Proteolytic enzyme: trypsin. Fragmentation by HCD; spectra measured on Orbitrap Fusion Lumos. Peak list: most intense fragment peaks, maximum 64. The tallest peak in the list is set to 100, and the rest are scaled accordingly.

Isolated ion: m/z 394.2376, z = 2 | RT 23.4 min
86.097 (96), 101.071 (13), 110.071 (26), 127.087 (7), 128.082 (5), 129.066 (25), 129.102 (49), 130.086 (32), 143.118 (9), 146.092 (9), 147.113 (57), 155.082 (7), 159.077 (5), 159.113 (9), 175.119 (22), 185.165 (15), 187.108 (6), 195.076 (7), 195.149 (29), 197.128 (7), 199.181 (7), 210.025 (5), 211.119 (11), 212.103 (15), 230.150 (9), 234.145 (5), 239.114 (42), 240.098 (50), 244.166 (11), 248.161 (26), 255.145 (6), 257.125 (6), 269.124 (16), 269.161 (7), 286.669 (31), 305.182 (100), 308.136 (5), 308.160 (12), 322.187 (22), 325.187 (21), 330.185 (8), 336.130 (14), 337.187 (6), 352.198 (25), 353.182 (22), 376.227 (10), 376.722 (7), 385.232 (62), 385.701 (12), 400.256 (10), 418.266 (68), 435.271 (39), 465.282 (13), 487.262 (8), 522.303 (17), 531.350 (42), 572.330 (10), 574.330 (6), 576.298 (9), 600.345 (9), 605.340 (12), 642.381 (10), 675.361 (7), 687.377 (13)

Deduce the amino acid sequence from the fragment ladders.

Given a precursor m/z of 394.2376 and a charge of 2+, the neutral mass equals 786.461 Da.

y series (read from the C-terminus; start 19.018, water plus a proton):
y1 147.113: +128.095 = K
y2 248.161: +101.048 = T
y3 305.182: +57.021 = G
y4 418.266: +113.084 = L/I
y5 531.350: +113.084 = L/I
Final y -> MH+: 256.12 = a mass that would fit Q + Q

Putting the steps together: [gap 256.12]LLGTK. This is not a full sequence. L stands for leucine or isoleucine, which have the same mass.

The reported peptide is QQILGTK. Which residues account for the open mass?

256.12 = QQ (calculated 256.117)
Calculated mass 786.460 Da; observed 786.461 Da.

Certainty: 0.99
Ions assigned: imm L/I 86.10, a1 101.07, y1-H2O 129.10, y1-NH3 130.09, y1 147.11, internal GT 159.08, y2-H2O 230.15, b2-H2O 239.11, b2-NH3 240.10, y2 248.16, b2 257.13, y3 305.18, b3-H2O 352.20, b3-NH3 353.18, parent-H2O++ 385.23, y4-H2O 400.26, y4 418.27, b4-H2O 465.28, b5-H2O 522.30, y5 531.35, y6-NH3 642.38